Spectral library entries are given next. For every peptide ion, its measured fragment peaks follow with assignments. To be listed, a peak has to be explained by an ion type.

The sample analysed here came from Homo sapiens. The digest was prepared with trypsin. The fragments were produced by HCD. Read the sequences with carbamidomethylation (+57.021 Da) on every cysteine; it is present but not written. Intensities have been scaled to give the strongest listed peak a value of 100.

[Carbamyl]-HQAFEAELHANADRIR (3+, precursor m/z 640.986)
153.0770/64 = a1
175.1189/48 = y1
181.0719/66 = b1
222.6554/18 = y3++
277.1183/9 = int. FE
288.2034/14 = y2
292.1029/72 = b2-NH3
309.1291/25 = b2
363.1407/42 = b3-NH3
427.2796/10 = y3-NH3
444.3034/40 = y3
468.2465/10 = y8-NH3++
476.7589/14 = y8++
533.3019/30 = y9++
597.8206/14 = y10++
633.3408/54 = y11++
688.8529/13 = y12-H2O++
689.3556/26 = y12-NH3++
697.8606/39 = y12++
727.3824/15 = y6-NH3
762.8829/20 = y13-NH3++
771.3922/89 = y13++
798.4097/42 = y7-NH3
806.9116/90 = y14++
807.4128/100 = y14++ 13C
815.4451/13 = y7
861.9413/15 = y15-H2O++
862.4320/48 = y15-NH3++
870.9392/41 = y15++
871.4419/59 = y15++ 13C
935.4849/14 = y8-NH3
952.4981/12 = y8
1048.5680/6 = y9-NH3
Certainty: 0.99

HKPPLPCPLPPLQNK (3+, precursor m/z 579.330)
101.0718/6 = Q immonium
110.0721/30 = H immonium
129.1029/45 = y1-H2O
130.0871/15 = y1-NH3
147.1135/20 = y1
183.1501/13 = int. PL-CO
195.1136/3 = y3++
211.1451/7 = int. PL
230.0968/10 = int. PC-CO
244.1299/5 = y2-NH3
258.0917/20 = int. PC
261.1567/7 = y2
266.1623/12 = b2
308.1981/19 = int. PPL
335.7065/6 = b6++
348.7065/15 = y6++
415.7217/13 = b7++
436.2579/6 = int. PPLQ
464.2491/5 = b8++
565.2823/8 = int. PPLPC
573.3534/7 = b5
599.3532/17 = y5
670.4066/4 = b6
696.4065/100 = y6
830.4396/6 = b7
906.5449/21 = y8
Certainty: 0.99

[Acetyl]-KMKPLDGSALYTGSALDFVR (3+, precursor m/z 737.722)
120.0803/14 = F immonium
136.0753/100 = Y immonium
158.0927/10 = y1-NH3
175.1181/26 = y1
226.1537/22 = int. KP
237.1225/14 = int. YT-CO
265.1174/15 = int. YT
302.1527/11 = b2
421.2539/43 = y3
430.2469/7 = b3
441.2292/11 = b8-H2O++
450.2330/17 = b8++
476.7461/16 = b9-H2O++
536.2806/23 = y4
541.2563/8 = int. PLDGSA
649.3599/14 = y5
720.4016/23 = y6
755.4026/8 = b6
807.4329/33 = y7
812.4214/11 = b7
864.4547/81 = y8
970.4982/46 = b9
Certainty: 0.95